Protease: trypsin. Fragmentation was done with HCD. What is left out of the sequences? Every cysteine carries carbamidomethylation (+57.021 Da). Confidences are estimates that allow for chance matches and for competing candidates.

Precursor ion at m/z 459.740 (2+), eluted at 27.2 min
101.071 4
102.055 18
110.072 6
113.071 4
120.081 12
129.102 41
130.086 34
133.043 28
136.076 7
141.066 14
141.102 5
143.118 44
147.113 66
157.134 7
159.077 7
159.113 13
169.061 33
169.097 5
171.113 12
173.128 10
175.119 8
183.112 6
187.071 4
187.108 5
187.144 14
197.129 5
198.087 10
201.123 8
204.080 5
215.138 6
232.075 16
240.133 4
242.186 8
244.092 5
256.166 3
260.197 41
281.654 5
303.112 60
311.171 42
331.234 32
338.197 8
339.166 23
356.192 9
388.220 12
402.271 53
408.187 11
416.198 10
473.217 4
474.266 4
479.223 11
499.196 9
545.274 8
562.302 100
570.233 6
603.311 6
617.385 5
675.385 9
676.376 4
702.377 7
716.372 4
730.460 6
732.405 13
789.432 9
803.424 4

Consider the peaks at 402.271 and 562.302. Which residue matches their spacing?
Between the peaks lies a gap of 160.031, matching cysteine (C) with carbamidomethylation, for which the residue mass is 160.031.

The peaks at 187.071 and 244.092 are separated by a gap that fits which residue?
Gap 57.021: glycine (G), residue mass 57.021.

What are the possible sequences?
EGGLCAALK [confident]

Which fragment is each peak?
102.055 a1 | 129.102 y1-H2O | 130.086 y1-NH3 | 133.043 C(cam) immonium | 143.118 internal-GL-CO | 147.113 y1 | 159.077 a2 | 169.061 b2-H2O | 171.113 internal-GL | 187.071 b2 | 204.080 internal-CA-CO | 232.075 internal-CA | 242.186 y2-H2O | 244.092 b3 | 256.166 internal-AAL | 260.197 y2 | 281.654 y5++ | 303.112 internal-CAA | 331.234 y3 | 338.197 y6++ | 339.166 b4-H2O | 402.271 y4 | 416.198 internal-LCAA | 499.196 b5-H2O | 545.274 y5-NH3 | 562.302 y5 | 570.233 b6-H2O | 675.385 y6 | 732.405 y7 | 789.432 y8

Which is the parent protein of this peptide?
MLV-related proviral Env polyprotein (P10404, Mus musculus), residues 522 to 530; the same sequence is also encoded elsewhere (other genes: 16).

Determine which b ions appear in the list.
b2 and b3.

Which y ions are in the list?
y1, y2, y3, y4, y5, y6, y7 and y8.

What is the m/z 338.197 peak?
Peak m/z 338.197 -> y6++: the last 6 residues (LCAALK), charge 2+.